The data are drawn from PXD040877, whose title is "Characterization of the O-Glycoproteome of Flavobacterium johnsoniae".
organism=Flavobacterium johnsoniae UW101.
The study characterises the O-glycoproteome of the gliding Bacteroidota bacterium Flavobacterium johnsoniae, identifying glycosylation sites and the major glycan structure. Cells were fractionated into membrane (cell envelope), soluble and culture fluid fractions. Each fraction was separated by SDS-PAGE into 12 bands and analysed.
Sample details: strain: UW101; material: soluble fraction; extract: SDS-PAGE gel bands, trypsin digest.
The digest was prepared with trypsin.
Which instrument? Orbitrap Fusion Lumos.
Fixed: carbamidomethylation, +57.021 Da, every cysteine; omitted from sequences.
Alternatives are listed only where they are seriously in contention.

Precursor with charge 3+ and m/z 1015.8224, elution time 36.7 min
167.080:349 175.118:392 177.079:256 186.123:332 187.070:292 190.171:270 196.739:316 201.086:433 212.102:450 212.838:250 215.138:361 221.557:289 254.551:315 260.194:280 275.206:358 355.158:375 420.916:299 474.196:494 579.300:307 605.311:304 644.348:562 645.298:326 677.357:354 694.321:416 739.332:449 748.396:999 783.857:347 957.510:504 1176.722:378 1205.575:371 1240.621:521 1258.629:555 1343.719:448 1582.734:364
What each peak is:
* 275.206 = y2 +KK
* 748.396 = y6
* 644.348 = b5
* 957.510 = b8 +ELA
* 579.300 = b10++ +AE
* 1258.629 = b11 +T
* 1240.621 = b11-H2O
* 677.357 = b12-H2O++
* 474.196 = int PNFD
Rank 1: FKRPDELAAETIQFM[Oxidation]M[Oxidation]DELPNFDKK (probable)
Modifications: oxidation on M15 and oxidation on M16; Molecular formula: C135H209N33O43S2; Mass error: -5.6 ppm; Backbone bonds with an ion: 6 of 24; Order not fixed by the main ion series: F1-D5, E6-A8, A9-E10, I12-L19, P20-D23